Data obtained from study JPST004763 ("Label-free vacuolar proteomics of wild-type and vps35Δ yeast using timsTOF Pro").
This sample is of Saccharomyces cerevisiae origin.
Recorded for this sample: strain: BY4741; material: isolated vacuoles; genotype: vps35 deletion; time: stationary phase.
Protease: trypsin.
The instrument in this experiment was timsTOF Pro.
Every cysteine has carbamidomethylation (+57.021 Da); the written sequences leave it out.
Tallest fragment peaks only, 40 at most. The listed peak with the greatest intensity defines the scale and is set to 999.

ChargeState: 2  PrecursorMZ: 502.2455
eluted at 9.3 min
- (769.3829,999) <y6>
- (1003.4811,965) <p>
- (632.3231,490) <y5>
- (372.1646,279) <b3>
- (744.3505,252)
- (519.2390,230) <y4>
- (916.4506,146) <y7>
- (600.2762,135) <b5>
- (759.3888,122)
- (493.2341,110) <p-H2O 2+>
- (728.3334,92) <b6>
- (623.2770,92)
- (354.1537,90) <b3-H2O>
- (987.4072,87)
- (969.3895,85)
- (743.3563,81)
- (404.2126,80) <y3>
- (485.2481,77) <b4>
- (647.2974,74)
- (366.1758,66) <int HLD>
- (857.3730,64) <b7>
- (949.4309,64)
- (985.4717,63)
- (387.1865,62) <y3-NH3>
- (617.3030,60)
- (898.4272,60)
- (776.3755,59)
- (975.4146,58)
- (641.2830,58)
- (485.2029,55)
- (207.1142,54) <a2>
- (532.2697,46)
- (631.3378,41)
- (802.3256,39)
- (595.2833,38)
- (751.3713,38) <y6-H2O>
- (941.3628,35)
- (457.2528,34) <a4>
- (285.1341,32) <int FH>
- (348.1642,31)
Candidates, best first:
1. SFHLDQEK (very high)
Intensity explained: 73%
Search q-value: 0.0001
Species: Saccharomyces cerevisiae
Order not fixed by the main ion series: none